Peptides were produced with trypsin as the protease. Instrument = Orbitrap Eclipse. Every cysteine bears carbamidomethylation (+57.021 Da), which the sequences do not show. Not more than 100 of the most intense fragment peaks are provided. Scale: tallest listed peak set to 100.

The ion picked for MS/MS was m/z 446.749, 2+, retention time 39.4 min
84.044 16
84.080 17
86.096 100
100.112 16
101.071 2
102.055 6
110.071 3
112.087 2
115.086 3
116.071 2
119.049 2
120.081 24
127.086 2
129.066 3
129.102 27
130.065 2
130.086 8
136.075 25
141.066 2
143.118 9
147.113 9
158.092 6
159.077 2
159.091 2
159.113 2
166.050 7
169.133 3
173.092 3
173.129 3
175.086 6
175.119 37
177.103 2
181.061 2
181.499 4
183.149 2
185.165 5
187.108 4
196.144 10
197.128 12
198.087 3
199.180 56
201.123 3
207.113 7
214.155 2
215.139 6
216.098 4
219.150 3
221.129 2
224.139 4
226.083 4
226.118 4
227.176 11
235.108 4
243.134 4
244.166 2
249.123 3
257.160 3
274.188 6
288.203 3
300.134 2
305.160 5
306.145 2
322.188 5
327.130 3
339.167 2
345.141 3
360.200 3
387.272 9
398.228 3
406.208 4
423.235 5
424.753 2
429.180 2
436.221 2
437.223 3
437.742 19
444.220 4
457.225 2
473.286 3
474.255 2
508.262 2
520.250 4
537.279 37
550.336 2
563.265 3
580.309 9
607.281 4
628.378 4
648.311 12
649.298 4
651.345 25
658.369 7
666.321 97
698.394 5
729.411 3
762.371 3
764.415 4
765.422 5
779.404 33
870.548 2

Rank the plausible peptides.
LLENTFR, very strong

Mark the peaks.
- 84.04: immonium E-H2O
- 86.10: immonium L/I
- 102.06: immonium E
- 112.09: immonium R-NH3
- 120.08: immonium F
- 158.09: y1-NH3
- 175.12: y1
- 198.09: int(NT-H2O)
- 199.18: a2
- 215.14: int(LE-CO)
- 216.10: int(NT)
- 221.13: int(TF-CO)
- 227.18: b2
- 243.13: int(LE)
- 249.12: int(TF)
- 305.16: y2-NH3
- 322.19: y2
- 327.13: int(ENT-H2O)
- 345.14: int(ENT)
- 406.21: y3-NH3
- 423.24: y3
- 437.74: precursor-H2O++
- 520.25: y4-NH3
- 537.28: y4
- 648.31: y5-H2O
- 649.30: y5-NH3
- 666.32: y5
- 779.40: y6

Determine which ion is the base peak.
m/z: 86.096 | Ion: immonium L/I | Description: the immonium ion of leucine or isoleucine

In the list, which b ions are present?
b2.